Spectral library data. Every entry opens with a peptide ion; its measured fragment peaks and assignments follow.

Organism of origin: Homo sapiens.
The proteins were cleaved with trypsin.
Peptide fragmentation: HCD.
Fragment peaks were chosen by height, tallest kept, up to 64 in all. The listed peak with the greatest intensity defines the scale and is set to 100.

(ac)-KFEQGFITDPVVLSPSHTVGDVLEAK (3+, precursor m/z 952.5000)
110.072 <25%> [immonium H]
120.082 <100%> [immonium F]
126.093 <52%>
129.103 <58%> [y1-H2O]
130.087 <26%> [y1-NH3]
136.077 <15%>
147.114 <28%> [y1]
169.135 <67%> [PV-CO internal]
175.121 <17%>
185.166 <12%> [VL-CO internal]
189.125 <16%>
197.130 <49%> [PV internal]
200.141 <11%> [y2-H2O]
201.125 <15%> [y2-NH3]
213.161 <14%> [VL internal]
218.152 <62%> [y2]
219.151 <42%>
233.130 <41%>
260.164 <13%>
261.125 <40%>
290.189 <77%> [a2]
296.199 <40%> [PVV internal]
303.180 <15%>
312.158 <19%> [DPV internal]
318.184 <44%> [b2]
329.185 <43%> [y3-H2O]
347.196 <16%> [y3]
374.211 <26%>
399.206 <24%>
401.219 <13%>
416.265 <34%>
429.216 <15%> [b3-H2O]
445.205 <12%>
447.227 <27%> [b3]
460.281 <21%> [y4]
510.236 <16%>
512.270 <14%>
525.786 <15%> [y10-H2O(2+)]
559.350 <49%> [y5]
573.271 <14%>
602.297 <22%>
626.836 <13%> [y12(2+)]
676.305 <14%>
694.314 <16%>
731.399 <40%> [y7]
777.375 <16%>
781.350 <11%>
793.393 <12%>
830.467 <34%> [y8]
874.485 <18%> [y17(2+)]
890.457 <20%>
906.478 <12%>
931.516 <42%> [y9]
993.506 <21%> [b8]
1035.519 <20%>
1068.573 <18%> [y10]
1088.531 <15%>
1106.536 <93%>
1189.636 <12%>
1252.663 <58%> [y12]
1302.652 <27%>
1339.700 <30%> [y13]
1401.742 <14%>
1452.782 <19%> [y14]
Estimated probability: 90%